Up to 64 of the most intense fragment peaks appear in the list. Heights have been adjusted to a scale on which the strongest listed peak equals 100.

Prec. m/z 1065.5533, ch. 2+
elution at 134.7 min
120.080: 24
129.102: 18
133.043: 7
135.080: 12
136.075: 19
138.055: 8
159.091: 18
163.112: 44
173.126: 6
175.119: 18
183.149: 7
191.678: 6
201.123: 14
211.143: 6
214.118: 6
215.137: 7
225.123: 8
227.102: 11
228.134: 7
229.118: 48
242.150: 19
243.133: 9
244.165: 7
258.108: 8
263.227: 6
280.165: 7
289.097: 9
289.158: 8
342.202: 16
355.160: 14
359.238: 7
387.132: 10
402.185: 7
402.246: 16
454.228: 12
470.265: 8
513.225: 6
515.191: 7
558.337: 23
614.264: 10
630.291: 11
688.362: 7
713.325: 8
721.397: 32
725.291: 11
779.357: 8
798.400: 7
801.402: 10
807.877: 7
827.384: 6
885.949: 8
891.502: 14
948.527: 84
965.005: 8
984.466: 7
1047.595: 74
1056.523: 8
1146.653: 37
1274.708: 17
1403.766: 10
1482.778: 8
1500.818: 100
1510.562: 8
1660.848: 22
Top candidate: VEIQC[+57.0215]PEQVVGGIYGVLNR
Estimated probability: 0.99
PTMs: carbamidomethylation on C5 | Theoretical neutral mass: 2129.0939 Da | Mass error: -0.9 ppm | Explained intensity: 70% | Cleavages seen: 15 of 18 | From protein: Elongation factor 2 (EEF2, P13639) | Protein positions: 747-765 | Species: Homo sapiens | Stretches of unproven order: V1-E2, G12-I13, G15-V16
Marked peaks: y1 (175.119), y2 (289.158), y3 (402.246), y5 (558.337), y6 (721.397), y8 (891.502), y9 (948.527), y10 (1047.595), y11 (1146.653), y12 (1274.708), y13 (1403.766), y14 (1500.818), y15 (1660.848), b2 (229.118), b3 (342.202), b4 (470.265), b5 (630.291), y16-H2O++ (885.949), a2 (201.123), VGG internal (214.118), EI-CO internal (215.137), EI-H2O internal (225.123), PE internal (227.102), QV internal (228.134), IQ internal (242.150), EI internal (243.133), EQ internal (258.108), QC[+57.0215] internal (289.097), PEQ internal (355.160), C[+57.0215]PE internal (387.132), PEQV internal (454.228), QC[+57.0215]PE internal (515.191), C(cam) immonium (133.043), Y immonium (136.075)

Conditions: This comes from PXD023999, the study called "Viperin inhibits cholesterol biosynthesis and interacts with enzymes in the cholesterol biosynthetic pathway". Sample origin: Homo sapiens. Recorded for this sample: strain: HEK293T; material: cells; genotype: 3x-FLAG-viperin overexpression; treatment: anti-FLAG pull-down; extract: anti-FLAG immunoprecipitation. Digestion: trypsin. Data were collected with HCD fragmentation on Orbitrap Fusion.